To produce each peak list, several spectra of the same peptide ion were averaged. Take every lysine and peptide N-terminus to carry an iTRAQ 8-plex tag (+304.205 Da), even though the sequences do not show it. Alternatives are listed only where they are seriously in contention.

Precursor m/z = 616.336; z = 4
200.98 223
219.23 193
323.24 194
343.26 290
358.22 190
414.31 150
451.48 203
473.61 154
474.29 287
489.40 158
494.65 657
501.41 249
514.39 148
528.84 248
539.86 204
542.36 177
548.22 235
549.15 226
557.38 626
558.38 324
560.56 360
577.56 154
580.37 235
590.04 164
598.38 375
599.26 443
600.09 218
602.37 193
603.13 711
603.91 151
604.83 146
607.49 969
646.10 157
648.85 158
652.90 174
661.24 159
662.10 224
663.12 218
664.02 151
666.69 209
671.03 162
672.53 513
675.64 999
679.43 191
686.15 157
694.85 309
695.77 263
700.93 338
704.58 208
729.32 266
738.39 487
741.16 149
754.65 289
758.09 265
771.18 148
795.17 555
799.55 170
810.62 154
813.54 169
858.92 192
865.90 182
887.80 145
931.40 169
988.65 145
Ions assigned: 343.26 (y3) | 414.31 (y4) | 489.40 (b2) | 501.41 (y5) | 528.84 (y10^2+) | 557.38 (y11^2+) | 602.37 (b3) | 672.53 (y13^2+) | 675.64 (b10^2+) | 694.85 (b11-18^2+) | 754.65 (b12^2+) | 795.17 (b13-18^2+) | 988.65 (b7)
Matches:
- AILISDAMETGTVQINSAPAR: 99%
Modifications: only the fixed ones
Formula: C98[13C]7H180N29[15N]O35S
Explained intensity: 27%
Order taken from the database: A1-I2, I4-A7, E9-T10, V13-N16, P19-R21

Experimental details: Taxonomy: Arabidopsis thaliana. The method of fragmentation was CID. Fragments were measured at unit resolution, so match them within 0.5 m/z.